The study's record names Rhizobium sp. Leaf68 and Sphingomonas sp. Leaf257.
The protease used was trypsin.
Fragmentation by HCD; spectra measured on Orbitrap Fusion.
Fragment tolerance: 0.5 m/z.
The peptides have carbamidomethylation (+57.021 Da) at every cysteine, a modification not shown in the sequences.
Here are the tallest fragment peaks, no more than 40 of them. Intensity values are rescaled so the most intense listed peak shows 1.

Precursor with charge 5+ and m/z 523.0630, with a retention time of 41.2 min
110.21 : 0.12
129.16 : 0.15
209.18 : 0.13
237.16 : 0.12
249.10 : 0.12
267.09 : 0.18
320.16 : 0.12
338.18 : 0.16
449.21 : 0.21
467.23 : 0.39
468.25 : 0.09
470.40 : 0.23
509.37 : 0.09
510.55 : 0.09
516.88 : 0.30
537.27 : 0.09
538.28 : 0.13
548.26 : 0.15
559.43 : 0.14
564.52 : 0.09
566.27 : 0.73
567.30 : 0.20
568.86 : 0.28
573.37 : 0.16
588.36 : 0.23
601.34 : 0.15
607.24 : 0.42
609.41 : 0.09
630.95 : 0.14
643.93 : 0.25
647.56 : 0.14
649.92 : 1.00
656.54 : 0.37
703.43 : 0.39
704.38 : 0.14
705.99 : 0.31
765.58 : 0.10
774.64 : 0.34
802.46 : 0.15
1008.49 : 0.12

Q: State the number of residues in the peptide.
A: It contains 25 residues.

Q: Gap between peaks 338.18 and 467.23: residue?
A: Difference 129.05, in line with glutamate (E) (residue mass 129.04).

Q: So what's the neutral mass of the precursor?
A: Taking the proton mass 1.00728 off the m/z and then multiplying by 5 gives 2610.279 Da.

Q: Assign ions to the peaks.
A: 588.36 = y5, 703.43 = y6, 802.46 = y7, 470.40 = y8++, 656.54 = y12++, 705.99 = y13++, 774.64 = y14++, 516.88 = y14+++, 607.24 = y17+++, 649.92 = y19+++, 267.09 = b2, 338.18 = b3, 467.23 = b4, 566.27 = b5, 601.34 = b12++, 129.16 = y1-H2O, 765.58 = y14-H2O++, 249.10 = b2-H2O, 320.16 = b3-H2O, 449.21 = b4-H2O, 548.26 = b5-H2O, 538.28 = a5, 110.21 = imm(H), 468.25 = b4 isotope, 567.30 = b5 isotope

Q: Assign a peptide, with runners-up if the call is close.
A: EHAEVVGADGVHVGTVDHVDGDRIK (confidence 99%)

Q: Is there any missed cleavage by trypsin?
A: It contains 1, located after R23.